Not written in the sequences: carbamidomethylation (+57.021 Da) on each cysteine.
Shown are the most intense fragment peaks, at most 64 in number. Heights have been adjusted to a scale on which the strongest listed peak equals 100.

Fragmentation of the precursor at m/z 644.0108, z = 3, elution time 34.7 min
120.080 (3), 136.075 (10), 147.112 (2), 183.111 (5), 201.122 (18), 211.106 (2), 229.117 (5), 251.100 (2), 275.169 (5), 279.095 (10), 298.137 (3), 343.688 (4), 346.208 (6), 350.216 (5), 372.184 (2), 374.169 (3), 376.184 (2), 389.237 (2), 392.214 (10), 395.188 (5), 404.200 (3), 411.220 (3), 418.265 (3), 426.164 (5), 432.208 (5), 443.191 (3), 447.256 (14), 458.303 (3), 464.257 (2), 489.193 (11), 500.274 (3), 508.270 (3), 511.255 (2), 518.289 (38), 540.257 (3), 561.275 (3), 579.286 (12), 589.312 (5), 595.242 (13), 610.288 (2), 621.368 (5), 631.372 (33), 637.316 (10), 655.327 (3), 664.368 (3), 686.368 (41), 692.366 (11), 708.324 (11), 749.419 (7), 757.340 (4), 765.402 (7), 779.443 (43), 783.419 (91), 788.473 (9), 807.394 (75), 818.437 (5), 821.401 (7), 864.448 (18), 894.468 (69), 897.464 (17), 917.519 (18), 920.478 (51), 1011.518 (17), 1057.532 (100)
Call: VLHNDIDLLNPPAELEK
Assignment confidence: 0.99
Modified residues: none
Chemical formula: C86H140N22O28
Theoretical neutral mass: 1929.0207 Da
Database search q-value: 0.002
Peptide ends: one end was not made by the enzyme
Fragment matches: [(147.112, "y1"), (389.237, "y3"), (589.312, "y5"), (686.368, "y6"), (343.688, "y6^2+"), (783.419, "y7"), (392.214, "y7^2+"), (897.464, "y8"), (350.216, "b3"), (464.257, "b4"), (579.286, "b5"), (692.366, "b6"), (807.394, "b7"), (404.200, "b7^2+"), (920.478, "b8"), (500.274, "y4-H2O"), (765.402, "y7-H2O"), (561.275, "b5-H2O"), (201.122, "internal DI-CO"), (229.117, "internal DI"), (298.137, "internal PAE"), (395.188, "internal PPAE"), (411.220, "internal PAEL"), (508.270, "internal PPAEL"), (637.316, "internal PPAELE")]

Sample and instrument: Organism: Polytomella sp. SAG 198.80. Recorded for this sample: strain: SAG 198.80; material: cells; medium: HAP medium with acetate (1 gC/L); time: exponential growth phase. Proteins were digested with trypsin. Instrument of acquisition: Q Exactive HF.